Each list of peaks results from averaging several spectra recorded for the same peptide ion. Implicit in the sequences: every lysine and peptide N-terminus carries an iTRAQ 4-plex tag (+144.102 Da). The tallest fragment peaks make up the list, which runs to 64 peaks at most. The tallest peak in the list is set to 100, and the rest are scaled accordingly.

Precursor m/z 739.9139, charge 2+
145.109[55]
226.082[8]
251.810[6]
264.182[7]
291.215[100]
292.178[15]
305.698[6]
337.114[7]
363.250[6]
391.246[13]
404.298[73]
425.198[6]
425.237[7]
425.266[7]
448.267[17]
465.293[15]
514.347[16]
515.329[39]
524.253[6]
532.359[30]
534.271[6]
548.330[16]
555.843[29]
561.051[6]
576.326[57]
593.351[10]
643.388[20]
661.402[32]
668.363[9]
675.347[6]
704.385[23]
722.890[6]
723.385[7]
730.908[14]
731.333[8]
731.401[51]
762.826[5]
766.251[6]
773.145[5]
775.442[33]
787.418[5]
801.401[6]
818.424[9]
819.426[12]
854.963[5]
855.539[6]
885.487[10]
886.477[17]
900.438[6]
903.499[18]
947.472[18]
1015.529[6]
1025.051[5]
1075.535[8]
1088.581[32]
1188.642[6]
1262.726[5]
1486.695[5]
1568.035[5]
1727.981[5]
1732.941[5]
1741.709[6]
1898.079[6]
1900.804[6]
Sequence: FVGQQNEQLK, 99%
Mods: only the fixed ones
Calculated monoisotopic mass: 1477.8133 Da
Intensity explained: 73%
Stretches of unproven order: none
Ion assignments:
| m/z | ion |
|---|---|
| 145.109 | tag ion |
| 264.182 | a(1) |
| 291.215 | y(1) |
| 292.178 | b(1) |
| 363.250 | a(2) |
| 391.246 | b(2) |
| 404.298 | y(2) |
| 448.267 | b(3) |
| 514.347 | y(3)-18 |
| 515.329 | y(3)-17 |
| 532.359 | y(3) |
| 548.330 | a(4) |
| 576.326 | b(4) |
| 643.388 | y(4)-18 |
| 661.402 | y(4) |
| 704.385 | b(5) |
| 730.908 | parent-18^2 |
| 731.401 | parent-17^2 |
| 775.442 | y(5) |
| 801.401 | b(6)-17 |
| 818.424 | b(6) |
| 885.487 | y(6)-18 |
| 886.477 | y(6)-17 |
| 903.499 | y(6) |
| 947.472 | b(7) |
| 1075.535 | b(8) |
| 1088.581 | y(8) |

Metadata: The sample material stems from Plasmodium falciparum. The peptide ions were fragmented by HCD.